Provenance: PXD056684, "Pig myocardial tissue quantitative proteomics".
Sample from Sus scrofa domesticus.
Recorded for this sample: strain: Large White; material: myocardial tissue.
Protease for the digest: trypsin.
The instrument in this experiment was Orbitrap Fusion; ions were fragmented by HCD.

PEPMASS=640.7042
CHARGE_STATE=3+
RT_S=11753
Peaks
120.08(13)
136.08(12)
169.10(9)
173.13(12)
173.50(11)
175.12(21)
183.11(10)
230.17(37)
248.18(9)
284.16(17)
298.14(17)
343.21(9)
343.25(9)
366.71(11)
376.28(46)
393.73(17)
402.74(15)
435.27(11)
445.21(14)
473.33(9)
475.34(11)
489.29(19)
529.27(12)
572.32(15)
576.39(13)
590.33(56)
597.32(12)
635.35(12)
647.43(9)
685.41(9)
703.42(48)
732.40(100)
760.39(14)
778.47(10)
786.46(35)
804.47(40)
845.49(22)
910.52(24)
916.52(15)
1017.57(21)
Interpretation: (tmt)-TSATLTVTALPAEFIR
Estimated probability: 0.99
Modified residues: a TMT 6/10/11-plex tag on the N-terminus | Formula: C84[13C]4H147N20[15N]O26 | Calculated mass: 1919.0931 Da | Matched intensity: 65%
Identified fragments: {"120.08": "imm(F)", "169.10": "int(PA)", "175.12": "y1", "230.17": "cleaved tag", "298.14": "int(PAE)", "366.71": "y6++", "435.27": "y3", "445.21": "int(PAEF)", "489.29": "b3", "572.32": "b4-H2O", "590.33": "b4", "635.35": "y5", "685.41": "b5-H2O", "703.42": "b5", "732.40": "y6", "786.46": "b6-H2O", "804.47": "b6", "845.49": "y7", "916.52": "y8", "1017.57": "y9"}